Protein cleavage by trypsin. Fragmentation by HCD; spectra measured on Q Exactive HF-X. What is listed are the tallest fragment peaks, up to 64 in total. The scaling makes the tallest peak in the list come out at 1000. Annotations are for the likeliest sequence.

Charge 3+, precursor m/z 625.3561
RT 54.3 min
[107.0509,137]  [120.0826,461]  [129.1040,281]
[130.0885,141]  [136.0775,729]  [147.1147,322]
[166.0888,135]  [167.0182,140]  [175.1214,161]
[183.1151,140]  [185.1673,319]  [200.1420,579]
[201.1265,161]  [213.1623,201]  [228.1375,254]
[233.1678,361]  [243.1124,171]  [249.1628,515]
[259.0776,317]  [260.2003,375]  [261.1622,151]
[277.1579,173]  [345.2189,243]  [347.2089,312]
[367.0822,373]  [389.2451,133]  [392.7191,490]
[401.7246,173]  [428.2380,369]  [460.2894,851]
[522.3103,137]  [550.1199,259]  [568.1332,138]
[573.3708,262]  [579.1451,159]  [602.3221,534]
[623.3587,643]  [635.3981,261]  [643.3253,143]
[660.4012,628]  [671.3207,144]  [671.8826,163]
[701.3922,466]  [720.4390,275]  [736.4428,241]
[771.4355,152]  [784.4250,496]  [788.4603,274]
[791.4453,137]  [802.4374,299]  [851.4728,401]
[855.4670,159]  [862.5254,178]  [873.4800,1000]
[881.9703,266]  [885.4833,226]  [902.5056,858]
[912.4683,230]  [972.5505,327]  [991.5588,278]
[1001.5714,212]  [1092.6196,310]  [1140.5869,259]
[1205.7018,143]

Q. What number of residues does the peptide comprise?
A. 18 residues long.

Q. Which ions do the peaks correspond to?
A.
147.1147  y1 +K
260.2003  y2 +I
389.2451  y3 +E
573.3708  y5 +IA
660.4012  y6 +S
788.4603  y7 +Q
902.5056  y8 +N
1001.5714  y9 +V
602.3221  b6
701.3922  b7 +V
802.4374  b8 +T
401.7246  b8 2+
873.4800  b9 +A
972.5505  b10 +V
129.1040  y1-H2O
130.0885  y1-NH3
771.4355  y7-NH3
885.4833  y8-NH3
784.4250  b8-H2O
392.7191  b8-H2O 2+
855.4670  b9-H2O
428.2380  b9-H2O 2+

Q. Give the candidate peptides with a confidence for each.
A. KGSESLVTAVNQSIAEIK
Reliability: 0.99
Another precursor seems to contribute: IYEQHLGAIDLYLTAR (3+), giving y1 175.1214, b2 277.1579, y3 347.2089, y5 623.3587, b5 671.3207, y6 736.4428, y7 851.4728, b8 912.4683, y10 1092.6196, b10 1140.5869, y11 1205.7018